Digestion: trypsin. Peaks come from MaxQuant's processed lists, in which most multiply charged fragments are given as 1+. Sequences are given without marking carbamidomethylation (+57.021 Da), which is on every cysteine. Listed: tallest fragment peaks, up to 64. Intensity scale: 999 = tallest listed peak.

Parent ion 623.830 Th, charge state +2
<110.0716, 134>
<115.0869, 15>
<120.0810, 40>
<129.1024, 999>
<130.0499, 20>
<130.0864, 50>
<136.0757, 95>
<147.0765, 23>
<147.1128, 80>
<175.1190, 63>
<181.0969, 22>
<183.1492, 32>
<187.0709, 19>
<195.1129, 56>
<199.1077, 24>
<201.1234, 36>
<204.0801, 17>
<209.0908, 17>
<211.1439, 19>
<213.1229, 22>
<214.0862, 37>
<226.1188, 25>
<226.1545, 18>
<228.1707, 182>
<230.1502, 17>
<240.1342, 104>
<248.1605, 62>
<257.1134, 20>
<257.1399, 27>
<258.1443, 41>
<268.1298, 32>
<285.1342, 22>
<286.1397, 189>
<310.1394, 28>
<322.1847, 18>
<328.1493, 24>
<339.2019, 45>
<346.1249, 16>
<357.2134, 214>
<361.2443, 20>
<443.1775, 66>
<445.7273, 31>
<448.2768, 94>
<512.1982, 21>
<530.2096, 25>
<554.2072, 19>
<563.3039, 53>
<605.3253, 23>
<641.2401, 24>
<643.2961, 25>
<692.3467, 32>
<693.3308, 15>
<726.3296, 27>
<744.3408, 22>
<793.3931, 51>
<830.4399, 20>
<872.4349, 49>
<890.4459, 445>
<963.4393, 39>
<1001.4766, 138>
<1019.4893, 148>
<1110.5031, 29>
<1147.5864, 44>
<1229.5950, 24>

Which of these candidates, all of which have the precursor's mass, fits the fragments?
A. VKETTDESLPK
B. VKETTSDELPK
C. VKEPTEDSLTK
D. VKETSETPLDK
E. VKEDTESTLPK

C.

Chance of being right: 99%
Identified fragments:
129.1024 y1-18
130.0864 y1-17
147.1128 y1
181.0969 int(PT-18)
199.1077 int(PT)
201.1234 int(SL)
211.1439 b2-17
228.1707 b2
230.1502 y2-18
240.1342 int(KE-18)
248.1605 y2
258.1443 int(KE)
310.1394 int(EPT-18)
328.1493 int(EPT)
339.2019 b3-18
346.1249 int(TED)
357.2134 b3
361.2443 y3
443.1775 int(PTED)
445.7273 y8^2
448.2768 y4
530.2096 int(PTEDS)
563.3039 y5
643.2961 int(PTEDSL)
692.3467 y6
793.3931 y7
872.4349 y8-18
890.4459 y8
1001.4766 y9-18
1019.4893 y9
1147.5864 y10